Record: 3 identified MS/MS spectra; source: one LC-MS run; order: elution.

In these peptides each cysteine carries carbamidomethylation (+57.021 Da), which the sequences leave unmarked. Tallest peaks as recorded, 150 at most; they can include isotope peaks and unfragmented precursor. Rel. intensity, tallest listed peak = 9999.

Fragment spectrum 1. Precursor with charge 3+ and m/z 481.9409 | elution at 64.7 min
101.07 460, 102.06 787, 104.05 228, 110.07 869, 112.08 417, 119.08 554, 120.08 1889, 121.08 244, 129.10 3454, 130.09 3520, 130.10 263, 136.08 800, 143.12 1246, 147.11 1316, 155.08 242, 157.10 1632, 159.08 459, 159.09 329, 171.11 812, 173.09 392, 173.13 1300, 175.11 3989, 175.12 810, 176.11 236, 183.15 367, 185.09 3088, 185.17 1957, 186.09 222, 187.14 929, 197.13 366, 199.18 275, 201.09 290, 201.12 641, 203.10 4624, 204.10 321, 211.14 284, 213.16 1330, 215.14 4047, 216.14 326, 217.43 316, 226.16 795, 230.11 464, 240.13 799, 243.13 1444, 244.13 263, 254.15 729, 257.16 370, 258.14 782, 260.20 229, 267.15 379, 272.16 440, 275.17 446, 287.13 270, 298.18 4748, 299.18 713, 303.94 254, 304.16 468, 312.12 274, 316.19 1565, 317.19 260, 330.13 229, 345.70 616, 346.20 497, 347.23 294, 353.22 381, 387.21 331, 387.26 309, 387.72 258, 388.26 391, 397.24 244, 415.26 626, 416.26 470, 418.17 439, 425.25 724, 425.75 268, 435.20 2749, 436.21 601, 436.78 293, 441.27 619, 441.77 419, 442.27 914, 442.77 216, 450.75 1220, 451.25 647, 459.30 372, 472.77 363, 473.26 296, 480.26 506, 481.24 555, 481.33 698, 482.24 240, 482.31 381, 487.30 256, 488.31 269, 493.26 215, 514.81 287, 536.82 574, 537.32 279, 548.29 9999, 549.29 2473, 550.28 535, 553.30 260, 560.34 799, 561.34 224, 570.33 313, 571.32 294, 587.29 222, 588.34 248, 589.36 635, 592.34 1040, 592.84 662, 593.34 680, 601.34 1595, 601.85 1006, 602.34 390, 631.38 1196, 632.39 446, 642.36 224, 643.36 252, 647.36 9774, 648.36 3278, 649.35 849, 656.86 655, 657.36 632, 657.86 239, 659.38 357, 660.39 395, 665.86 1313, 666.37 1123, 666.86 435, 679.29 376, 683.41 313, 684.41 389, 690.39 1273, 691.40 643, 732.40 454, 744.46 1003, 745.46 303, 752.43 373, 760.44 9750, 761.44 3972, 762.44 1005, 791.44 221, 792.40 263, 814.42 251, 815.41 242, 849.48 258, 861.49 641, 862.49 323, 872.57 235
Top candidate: ELKEIAEDKIQK
Confidence in the match: very likely
Alternative assignments: LEKEIAEDKIQK (long shot)
These differ by one swap of neighbours.
Modified residues: none
Theoretical neutral mass: 1442.7981 Da
Labelled peaks under the best match: 101.07 (Q immonium); 102.06 (a1); 129.10 (y1-H2O); 130.09 (y1-NH3); 130.10 (y1-H2O iso1); 147.11 (y1); 215.14 (a2); 216.14 (a2 iso1); 243.13 (b2); 257.16 (y2-H2O); 258.14 (y2-NH3); 275.17 (y2); 298.18 (b5-H2O++); 353.22 (b3-H2O); 388.26 (y3); 472.77 (y8++); 592.34 (y10-H2O++); 592.84 (y10-H2O++ iso1); 593.34 (y10-H2O++ iso2); 601.34 (y10++); 601.85 (y10++ iso1); 602.34 (y10++ iso2); 631.38 (y5); 814.42 (y7-NH3)
Further peaks fit a co-eluting peptide: TTLVIMER (2+), giving 175.12 (y1); 203.10 (b2); 304.16 (y2); 316.19 (b3); 415.26 (b4); 435.20 (y3); 548.29 (y4); 647.36 (y5); 659.38 (b6); 760.44 (y6); 861.49 (y7)

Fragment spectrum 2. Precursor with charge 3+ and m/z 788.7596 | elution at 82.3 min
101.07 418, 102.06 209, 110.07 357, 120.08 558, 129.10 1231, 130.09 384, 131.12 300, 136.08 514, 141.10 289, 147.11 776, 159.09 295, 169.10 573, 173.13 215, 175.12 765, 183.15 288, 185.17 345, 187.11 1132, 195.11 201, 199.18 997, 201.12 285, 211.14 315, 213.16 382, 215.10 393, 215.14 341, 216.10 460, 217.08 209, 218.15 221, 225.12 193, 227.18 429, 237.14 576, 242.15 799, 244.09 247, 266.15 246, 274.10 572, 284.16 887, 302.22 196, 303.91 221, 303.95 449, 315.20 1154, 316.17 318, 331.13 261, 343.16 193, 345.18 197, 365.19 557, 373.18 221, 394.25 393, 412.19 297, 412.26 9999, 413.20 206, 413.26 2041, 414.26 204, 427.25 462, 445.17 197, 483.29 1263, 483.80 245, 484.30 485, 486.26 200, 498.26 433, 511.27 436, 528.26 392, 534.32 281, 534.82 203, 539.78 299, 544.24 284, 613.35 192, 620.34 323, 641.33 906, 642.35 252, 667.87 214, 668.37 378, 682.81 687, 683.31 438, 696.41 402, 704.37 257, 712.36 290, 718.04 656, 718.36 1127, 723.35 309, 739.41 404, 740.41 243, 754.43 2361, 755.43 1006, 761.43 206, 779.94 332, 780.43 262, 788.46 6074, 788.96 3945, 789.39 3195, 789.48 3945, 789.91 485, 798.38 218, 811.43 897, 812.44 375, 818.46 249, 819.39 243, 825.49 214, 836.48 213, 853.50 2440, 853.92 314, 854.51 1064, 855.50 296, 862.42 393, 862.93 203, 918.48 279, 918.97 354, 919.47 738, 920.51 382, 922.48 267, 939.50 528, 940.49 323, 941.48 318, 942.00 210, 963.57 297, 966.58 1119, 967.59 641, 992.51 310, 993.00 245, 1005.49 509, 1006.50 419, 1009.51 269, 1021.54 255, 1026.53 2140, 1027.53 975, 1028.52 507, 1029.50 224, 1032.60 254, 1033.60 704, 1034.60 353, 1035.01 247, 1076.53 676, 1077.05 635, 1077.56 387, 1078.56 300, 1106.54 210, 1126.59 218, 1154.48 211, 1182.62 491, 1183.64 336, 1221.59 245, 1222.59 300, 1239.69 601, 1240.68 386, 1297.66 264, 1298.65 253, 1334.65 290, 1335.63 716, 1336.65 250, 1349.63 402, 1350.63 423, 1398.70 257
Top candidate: VHQYLIVITDGVSQDNVAPPAK
Confidence in the match: near certain
Modified residues: none
Theoretical neutral mass: 2363.2485 Da
Labelled peaks: 101.07 (Q immonium); 110.07 (H immonium); 129.10 (y1-H2O); 130.09 (y1-NH3); 136.08 (Y immonium); 141.10 (int(AP-CO)); 147.11 (y1); 169.10 (int(AP)); 185.17 (int(IV-CO)); 187.11 (int(VS)); 195.11 (int(PP)); 199.18 (int(LI-CO)); 201.12 (y2-NH3); 213.16 (int(IV)); 215.14 (int(IT)); 216.10 (int(SQ)); 217.08 (int(TD)); 218.15 (y2); 227.18 (int(LI)); 237.14 (b2); 242.15 (y5++); 244.09 (int(QD)); 266.15 (int(APP)); 274.10 (int(TDG)); 315.20 (y3); 331.13 (int(SQD)); 365.19 (b3); 373.18 (int(TDGV)); 394.25 (y4-H2O); 412.26 (y4); 413.26 (y4 iso1); 414.26 (y4 iso2); 427.25 (b7++); 445.17 (int(SQDN)); 483.29 (y5); 484.30 (y5 iso1); 528.26 (b4); 534.32 (b9++); 534.82 (b9++ iso1); 613.35 (a5); 620.34 (b11++); 641.33 (b5); 696.41 (y7); 754.43 (b6); 755.43 (b6 iso1); 811.43 (y8); 812.44 (y8 iso1); 836.48 (b7-NH3); 853.50 (b7); 854.51 (b7 iso1); 922.48 (y9-NH3); 939.50 (y9); 941.48 (b17++); 966.58 (b8); 967.59 (b8 iso1); 1009.51 (y10-NH3); 1026.53 (y10); 1027.53 (y10 iso1); 1182.62 (y12); 1239.69 (b11); 1240.68 (b11 iso1); 1297.66 (y13); 1398.70 (y14)

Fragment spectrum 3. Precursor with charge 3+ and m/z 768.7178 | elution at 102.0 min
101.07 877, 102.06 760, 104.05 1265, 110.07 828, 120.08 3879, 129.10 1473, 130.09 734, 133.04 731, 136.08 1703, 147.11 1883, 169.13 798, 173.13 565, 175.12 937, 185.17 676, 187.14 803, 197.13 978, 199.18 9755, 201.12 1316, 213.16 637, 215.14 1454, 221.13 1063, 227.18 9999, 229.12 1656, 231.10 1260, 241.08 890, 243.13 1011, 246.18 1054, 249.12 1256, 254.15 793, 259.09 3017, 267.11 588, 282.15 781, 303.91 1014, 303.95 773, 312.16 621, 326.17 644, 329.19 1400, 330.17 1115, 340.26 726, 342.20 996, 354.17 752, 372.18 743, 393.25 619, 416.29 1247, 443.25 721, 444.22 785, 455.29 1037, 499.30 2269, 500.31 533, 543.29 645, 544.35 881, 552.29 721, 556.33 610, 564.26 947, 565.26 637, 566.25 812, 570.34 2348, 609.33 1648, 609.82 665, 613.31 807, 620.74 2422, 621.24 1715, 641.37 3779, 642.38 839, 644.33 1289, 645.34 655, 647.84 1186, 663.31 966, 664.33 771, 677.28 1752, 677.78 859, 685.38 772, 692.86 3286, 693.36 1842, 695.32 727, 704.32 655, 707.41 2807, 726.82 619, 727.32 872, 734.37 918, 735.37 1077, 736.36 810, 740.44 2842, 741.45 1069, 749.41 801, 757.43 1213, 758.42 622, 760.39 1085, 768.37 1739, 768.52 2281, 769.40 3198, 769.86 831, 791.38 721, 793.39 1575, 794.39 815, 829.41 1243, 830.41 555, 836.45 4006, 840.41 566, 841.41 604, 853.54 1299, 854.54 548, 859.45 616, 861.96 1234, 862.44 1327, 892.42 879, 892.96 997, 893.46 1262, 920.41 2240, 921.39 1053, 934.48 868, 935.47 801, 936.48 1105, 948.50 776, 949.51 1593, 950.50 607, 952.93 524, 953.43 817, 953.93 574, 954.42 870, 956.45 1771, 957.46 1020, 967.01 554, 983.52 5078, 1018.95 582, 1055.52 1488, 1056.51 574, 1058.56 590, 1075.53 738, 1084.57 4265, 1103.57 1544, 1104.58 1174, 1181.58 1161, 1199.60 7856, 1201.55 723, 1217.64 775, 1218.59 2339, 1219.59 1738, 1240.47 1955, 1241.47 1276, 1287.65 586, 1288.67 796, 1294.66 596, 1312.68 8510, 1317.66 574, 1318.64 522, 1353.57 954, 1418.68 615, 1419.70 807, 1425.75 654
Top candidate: MRIPDFCPPSPEQIDQFVK
Confidence in the match: very likely
Modified residues: only the fixed ones
Theoretical neutral mass: 2303.1079 Da
Labelled peaks: 101.07 (Q immonium); 102.06 (E immonium); 104.05 (M immonium); 120.08 (F immonium); 129.10 (y1-H2O); 130.09 (y1-NH3); 133.04 (C(cam) immonium); 147.11 (y1); 197.13 (y3++); 201.12 (b3++); 246.18 (y2); 372.18 (b6-NH3++); 393.25 (y3); 543.29 (y9-H2O++); 552.29 (y9++); 613.31 (b5); 644.33 (y11++); 692.86 (y12++); 693.36 (y12++ iso1); 749.41 (y6); 760.39 (b6); 859.45 (y7-H2O); 892.42 (b15++); 920.41 (b7); 956.45 (b16++); 1103.57 (y9); 1104.58 (y9 iso1); 1201.55 (b10); 1287.65 (y11)

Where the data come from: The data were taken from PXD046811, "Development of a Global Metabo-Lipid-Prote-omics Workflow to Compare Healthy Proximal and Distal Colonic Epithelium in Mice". Source organism: Mus musculus. Sample details: genotype: wild type; health: healthy. The digesting enzyme was trypsin. The mass spectrometer used was Q Exactive HF-X, with HCD as the fragmentation method.